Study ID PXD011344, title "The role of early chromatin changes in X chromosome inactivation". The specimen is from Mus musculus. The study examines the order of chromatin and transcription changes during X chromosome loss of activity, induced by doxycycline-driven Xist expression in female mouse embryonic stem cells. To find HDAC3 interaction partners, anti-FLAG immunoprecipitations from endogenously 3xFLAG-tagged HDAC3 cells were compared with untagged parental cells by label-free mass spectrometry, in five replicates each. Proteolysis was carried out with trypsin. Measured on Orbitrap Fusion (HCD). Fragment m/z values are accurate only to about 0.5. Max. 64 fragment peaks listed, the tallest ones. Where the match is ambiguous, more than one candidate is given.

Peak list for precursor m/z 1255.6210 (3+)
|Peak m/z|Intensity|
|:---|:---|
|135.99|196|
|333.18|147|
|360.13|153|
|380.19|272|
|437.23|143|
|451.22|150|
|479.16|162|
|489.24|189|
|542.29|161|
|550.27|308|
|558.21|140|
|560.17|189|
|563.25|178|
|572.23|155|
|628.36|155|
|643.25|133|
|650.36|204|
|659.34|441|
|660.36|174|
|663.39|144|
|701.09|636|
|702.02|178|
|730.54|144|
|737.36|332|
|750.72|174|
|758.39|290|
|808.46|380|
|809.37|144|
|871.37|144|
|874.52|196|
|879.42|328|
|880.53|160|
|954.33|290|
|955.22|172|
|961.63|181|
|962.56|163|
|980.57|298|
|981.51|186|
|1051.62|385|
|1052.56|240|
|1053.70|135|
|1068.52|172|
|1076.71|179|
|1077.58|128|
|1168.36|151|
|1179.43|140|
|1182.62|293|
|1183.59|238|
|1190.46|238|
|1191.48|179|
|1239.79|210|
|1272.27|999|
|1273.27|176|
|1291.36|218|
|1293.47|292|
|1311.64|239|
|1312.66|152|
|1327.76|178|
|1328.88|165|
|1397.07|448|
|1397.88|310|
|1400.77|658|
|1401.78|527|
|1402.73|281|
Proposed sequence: AEDEDVVLTPDGTREFLTFEVPLN(deam)DSGSAGLGVSVK, uncertain; or AEDEDVVLTPDGTREFLTFEVPLNDSGSAGLGVSVK with an M+1 precursor, outside chance; or AEDEDVVLTPDGTR(cit)EFLTFEVPLNDSGSAGLGVSVK, outside chance
Observed mass: 3763.841 Da
Peaks accounted for for the leading candidate: 333.18 = y3, 489.24 = y5, 542.29 = b5-18, 560.17 = b5, 659.34 = b6 or y7, 730.54 = y8, 758.39 = b7, 808.46 = y23^3, 871.37 = b8, 874.52 = y10, 961.63 = y11, 1051.62 = b10-18, 1052.56 = b10-18+i, 1068.52 = b19^2, 1076.71 = y12, 1077.58 = y12+i, 1182.62 = b21^2, 1291.36 = y25^2, 1397.07 = y27^2